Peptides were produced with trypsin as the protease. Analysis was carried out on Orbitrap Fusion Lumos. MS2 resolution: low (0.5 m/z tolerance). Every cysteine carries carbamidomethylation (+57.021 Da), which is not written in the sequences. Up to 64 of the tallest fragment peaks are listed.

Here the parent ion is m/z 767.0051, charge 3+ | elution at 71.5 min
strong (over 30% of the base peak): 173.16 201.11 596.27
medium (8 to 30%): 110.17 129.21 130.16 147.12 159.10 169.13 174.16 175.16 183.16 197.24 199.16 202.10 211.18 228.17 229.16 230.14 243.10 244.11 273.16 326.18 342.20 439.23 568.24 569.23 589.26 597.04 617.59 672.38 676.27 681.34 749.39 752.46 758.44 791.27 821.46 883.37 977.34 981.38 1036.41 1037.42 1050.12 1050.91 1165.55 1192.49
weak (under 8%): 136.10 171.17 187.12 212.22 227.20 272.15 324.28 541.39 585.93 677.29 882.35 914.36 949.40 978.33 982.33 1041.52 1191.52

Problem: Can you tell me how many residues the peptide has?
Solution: Peptide length = 19 residues.

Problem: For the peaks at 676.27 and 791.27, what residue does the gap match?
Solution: The residue matching the gap of 115.00 is aspartate (D), residue mass 115.03.

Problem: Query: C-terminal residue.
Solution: It is arginine (R).

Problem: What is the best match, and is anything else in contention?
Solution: TVANSWHPENWGEDSPWMR 0.99

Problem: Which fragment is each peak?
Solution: imm(H) 110.17, imm(W) 159.10, a2 173.16, y1 175.16, b2-H2O 183.16, b2 201.11, b3 272.15, y4 589.26, y5 676.27, y5+i 677.29, b12-H2O^2 681.34, y12^2 752.46, y6 791.27, y14^2 914.36, y8 977.34, y8+i 978.33, y17^2 1050.12

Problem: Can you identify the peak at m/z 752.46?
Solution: That's y12^2 at m/z 752.46, in other words the last 12 residues (PENWGEDSPWMR), charge 2+.